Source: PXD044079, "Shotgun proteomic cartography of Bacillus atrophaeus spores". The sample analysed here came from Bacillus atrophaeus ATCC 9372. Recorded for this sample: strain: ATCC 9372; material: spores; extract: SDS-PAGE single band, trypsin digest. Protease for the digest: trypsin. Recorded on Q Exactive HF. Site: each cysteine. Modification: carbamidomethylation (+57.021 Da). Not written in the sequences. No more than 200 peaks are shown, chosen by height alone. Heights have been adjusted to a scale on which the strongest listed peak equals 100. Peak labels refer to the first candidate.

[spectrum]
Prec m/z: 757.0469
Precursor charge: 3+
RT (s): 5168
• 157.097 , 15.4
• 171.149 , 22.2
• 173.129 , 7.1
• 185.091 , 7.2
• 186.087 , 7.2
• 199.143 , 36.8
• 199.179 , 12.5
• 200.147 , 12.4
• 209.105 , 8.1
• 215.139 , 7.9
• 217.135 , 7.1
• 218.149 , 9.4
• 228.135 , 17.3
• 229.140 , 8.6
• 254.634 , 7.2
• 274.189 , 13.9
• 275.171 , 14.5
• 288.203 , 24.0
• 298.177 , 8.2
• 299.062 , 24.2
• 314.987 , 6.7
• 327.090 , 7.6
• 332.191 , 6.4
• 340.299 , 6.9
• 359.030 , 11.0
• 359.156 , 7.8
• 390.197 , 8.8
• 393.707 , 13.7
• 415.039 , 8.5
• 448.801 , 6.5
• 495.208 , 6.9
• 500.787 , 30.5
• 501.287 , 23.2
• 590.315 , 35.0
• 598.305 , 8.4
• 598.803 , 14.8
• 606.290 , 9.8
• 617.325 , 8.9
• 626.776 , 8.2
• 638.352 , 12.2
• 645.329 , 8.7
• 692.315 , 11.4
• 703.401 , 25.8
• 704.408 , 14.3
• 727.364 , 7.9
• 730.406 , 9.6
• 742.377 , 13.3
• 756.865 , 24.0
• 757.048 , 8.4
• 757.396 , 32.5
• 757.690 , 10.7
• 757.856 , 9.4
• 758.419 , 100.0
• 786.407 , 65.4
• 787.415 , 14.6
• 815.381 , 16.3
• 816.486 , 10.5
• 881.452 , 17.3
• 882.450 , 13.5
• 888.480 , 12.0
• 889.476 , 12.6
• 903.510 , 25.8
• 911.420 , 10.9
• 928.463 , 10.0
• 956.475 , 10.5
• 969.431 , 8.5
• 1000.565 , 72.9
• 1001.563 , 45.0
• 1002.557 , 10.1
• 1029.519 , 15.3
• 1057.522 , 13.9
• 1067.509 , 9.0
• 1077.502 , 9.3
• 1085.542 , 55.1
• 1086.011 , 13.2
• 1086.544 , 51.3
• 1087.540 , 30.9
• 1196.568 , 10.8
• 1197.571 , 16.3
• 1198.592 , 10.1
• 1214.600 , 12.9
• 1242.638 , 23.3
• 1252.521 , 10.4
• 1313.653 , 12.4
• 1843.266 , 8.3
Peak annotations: b2 (157.097), y2 (218.149), y3 (275.171), int(PSL) (298.177), b4 (359.156), y4 (390.197), y10++ (500.787), y10++ isotope (501.287), y6 (590.315), b12-NH3++ (626.776), y7 (703.401), y7 isotope (704.408), p+++ (757.048), y8 (816.486), y9 (903.510), y10 (1000.565), y10 isotope (1001.563), y10 2nd isotope (1002.557), y21++ (1085.542), b12-NH3 (1252.521)
ID: VGSDTTNDKSTYPSLLSLDGAK
Posterior probability: 0.99
PTMs: none | Calculated mass: 2268.1121 Da | Explained intensity: 30% | Bond coverage: 11 of 21 | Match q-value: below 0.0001 | From protein: Geranyltranstransferase (BATR1942_10450, A0ABN3ZFK4) | Precursor neutral mass: 2268.119 Da